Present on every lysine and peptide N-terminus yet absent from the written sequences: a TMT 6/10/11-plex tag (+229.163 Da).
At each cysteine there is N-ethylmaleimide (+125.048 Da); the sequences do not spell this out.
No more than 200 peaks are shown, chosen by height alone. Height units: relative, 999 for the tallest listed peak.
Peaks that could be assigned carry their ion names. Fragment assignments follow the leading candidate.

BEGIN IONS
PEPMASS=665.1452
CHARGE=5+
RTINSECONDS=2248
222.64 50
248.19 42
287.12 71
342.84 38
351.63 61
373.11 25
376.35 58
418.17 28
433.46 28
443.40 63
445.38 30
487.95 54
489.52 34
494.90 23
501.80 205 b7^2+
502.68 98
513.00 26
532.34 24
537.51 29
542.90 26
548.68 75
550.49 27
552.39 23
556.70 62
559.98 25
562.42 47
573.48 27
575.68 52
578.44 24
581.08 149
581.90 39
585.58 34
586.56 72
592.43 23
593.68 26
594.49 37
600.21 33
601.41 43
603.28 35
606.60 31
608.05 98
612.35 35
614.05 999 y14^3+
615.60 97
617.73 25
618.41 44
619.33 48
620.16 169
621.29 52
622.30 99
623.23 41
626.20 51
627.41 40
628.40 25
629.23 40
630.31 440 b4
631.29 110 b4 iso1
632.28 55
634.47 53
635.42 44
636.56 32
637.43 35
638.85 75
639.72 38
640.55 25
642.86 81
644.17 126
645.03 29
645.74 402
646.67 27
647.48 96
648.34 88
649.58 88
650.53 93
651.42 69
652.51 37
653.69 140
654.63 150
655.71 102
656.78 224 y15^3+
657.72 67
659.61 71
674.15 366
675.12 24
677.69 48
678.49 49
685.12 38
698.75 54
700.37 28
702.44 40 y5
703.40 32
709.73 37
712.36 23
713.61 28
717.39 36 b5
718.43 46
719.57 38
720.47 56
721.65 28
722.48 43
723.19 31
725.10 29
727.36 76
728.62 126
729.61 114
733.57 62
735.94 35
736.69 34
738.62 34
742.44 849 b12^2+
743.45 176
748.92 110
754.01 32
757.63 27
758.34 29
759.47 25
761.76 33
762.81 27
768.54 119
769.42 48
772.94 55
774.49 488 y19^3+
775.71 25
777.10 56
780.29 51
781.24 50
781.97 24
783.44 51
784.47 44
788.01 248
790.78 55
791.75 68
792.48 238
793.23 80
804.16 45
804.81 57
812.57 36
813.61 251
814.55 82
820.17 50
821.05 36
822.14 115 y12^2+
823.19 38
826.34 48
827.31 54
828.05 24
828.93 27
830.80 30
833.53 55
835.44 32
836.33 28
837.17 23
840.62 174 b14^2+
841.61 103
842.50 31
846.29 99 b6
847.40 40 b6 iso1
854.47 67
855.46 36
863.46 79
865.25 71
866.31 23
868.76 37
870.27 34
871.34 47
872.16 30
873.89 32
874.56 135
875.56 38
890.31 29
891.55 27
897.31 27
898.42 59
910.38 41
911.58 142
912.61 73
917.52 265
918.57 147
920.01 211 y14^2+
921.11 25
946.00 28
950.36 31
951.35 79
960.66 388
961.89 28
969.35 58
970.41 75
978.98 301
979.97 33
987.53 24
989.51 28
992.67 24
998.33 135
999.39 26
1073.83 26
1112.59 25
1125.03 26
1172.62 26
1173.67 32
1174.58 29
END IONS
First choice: TSPDSERPPASEPVWERPWSVEEIRR
Match probability: 99%
Other candidates: none
PTMs: only the fixed ones
Elemental formula: C143[13C]4H226N41[15N]O46
Matched intensity: 26%
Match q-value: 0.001
Protein: WASH complex subunit 2 (Washc2, Q6PGL7)
Residues: 4-29
Protein's organism: Mus musculus
Measured neutral mass: 3320.690 Da

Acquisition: Sample: Mus musculus. The protein sample was treated with trypsin for digestion. Spectra were acquired by CID fragmentation; the instrument was LTQ Orbitrap Velos. MS2 resolution: low (0.5 m/z tolerance).